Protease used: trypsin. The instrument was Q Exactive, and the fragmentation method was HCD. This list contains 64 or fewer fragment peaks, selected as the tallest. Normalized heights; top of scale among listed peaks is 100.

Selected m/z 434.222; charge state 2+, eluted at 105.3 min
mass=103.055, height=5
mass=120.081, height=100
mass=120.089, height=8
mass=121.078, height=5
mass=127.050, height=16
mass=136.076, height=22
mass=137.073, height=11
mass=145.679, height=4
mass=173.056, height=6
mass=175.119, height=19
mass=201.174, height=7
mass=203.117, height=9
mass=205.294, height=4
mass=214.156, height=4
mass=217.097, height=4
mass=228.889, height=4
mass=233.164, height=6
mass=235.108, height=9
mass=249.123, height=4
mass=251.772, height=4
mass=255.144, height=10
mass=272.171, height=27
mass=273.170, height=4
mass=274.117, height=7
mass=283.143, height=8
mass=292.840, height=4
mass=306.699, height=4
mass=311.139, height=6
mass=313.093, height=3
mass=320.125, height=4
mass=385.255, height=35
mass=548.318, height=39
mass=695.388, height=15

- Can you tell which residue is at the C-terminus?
  It is arginine (R).

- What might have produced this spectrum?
  GDFYIPR
Estimated probability: 99%
Close rivals: none in contention

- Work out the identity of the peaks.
  immonium F (120.081); y4 (548.318); y3 (385.255); y2 (272.171); immonium Y (136.076); y1 (175.119); y5 (695.388); y2-NH3 (255.144); int. FY-CO (283.143); int. FY (311.139); b2 (173.056); b3 (320.125)

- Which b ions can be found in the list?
  b2 and b3.

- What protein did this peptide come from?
  Lipoxygenase (LOC112292817, A4ZFY7), residues 321 to 327; it is shared, with other genes numbering 3.